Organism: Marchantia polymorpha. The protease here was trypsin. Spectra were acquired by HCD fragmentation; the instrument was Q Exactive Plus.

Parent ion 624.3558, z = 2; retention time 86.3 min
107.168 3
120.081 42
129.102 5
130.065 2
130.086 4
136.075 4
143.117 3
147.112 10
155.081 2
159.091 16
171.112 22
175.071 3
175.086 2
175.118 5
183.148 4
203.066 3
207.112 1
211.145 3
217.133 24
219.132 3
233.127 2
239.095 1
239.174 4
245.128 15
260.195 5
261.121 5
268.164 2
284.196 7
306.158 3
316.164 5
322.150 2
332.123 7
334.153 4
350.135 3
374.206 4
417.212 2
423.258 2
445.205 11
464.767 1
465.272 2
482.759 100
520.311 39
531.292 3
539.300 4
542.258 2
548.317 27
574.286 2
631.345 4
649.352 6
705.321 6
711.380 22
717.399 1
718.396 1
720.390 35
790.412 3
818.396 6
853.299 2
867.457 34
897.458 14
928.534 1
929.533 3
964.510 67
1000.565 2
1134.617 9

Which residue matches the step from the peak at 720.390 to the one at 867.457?
The separation is 147.067, consistent with phenylalanine (F) at residue mass 147.068.

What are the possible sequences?
IGLPFAEPYLK
Posterior probability: 99%

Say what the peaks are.
y1 147.112, y2 260.195, y3 423.258, y4 520.311, y5 649.352, y6 720.390, y7 867.457, y8 964.510, y8 2+ 482.759, y9 2+ 539.300, y10 1134.617, b2 171.112, b3 284.196, y1-H2O 129.102, y1-NH3 130.086, y5-H2O 631.345, a2 143.117, int. LP-CO 183.148, int. LP 211.145, int. PF-CO 217.133, int. PY-CO 233.127, int. PF 245.128, int. PY 261.121, int. GLP 268.164, int. PFA 316.164, int. PYL 374.206, int. PFAE 445.205, int. PFAEP 542.258, int. PFAEPY 705.321, Imm-F 120.081, Imm-Y 136.075
Probable co-eluting peptide: DSFWYPYIR, charge 2, m/z 623.80; its peaks: y1 175.118, b2 203.066, b3 350.135, y4 548.317, y5 711.380, y6 897.458